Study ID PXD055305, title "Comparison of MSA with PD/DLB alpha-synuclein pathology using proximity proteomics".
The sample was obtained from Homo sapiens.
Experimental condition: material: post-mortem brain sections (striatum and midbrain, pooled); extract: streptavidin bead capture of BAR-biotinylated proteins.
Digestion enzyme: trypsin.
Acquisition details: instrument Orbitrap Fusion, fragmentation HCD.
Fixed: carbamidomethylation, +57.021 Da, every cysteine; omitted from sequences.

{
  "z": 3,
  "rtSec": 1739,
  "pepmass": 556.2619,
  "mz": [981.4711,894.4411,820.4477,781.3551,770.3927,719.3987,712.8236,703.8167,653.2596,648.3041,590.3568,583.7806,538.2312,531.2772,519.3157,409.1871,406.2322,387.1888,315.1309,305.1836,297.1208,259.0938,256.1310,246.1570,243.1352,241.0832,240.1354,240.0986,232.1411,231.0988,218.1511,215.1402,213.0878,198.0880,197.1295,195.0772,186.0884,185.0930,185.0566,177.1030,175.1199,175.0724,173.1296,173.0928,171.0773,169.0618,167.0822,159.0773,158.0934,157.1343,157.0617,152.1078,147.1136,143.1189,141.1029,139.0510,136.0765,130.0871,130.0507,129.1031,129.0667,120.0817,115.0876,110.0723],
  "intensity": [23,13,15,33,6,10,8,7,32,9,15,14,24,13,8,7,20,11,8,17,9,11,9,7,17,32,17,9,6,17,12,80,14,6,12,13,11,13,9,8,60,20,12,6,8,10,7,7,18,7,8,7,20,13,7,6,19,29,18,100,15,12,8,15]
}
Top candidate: LEEEGQSLKDEM(diox)AR
Posterior probability: 0.90
Modifications: dioxidation on M12
Molecular formula: C66H111N19O29S
Calculated mass: 1665.7516 Da
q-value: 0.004
Protein: Glial fibrillary acidic protein (GFAP, P14136)
Residues: 331-344
Observed mass: 1665.764 Da
Order taken from the database: L1-E2, G5-Q6
Peak identities: 158.0934 y1-NH3; 175.1199 y1; 215.1402 a2; 243.1352 b2; 246.1570 y2; 297.1208 int(EGQ-H2O); 315.1309 int(EGQ); 409.1871 y3; 538.2312 y4; 583.7806 y10 2+; 648.3041 y11 2+; 653.2596 y5; 703.8167 y12-H2O 2+; 712.8236 y12 2+; 781.3551 y6; 894.4411 y7; 981.4711 y8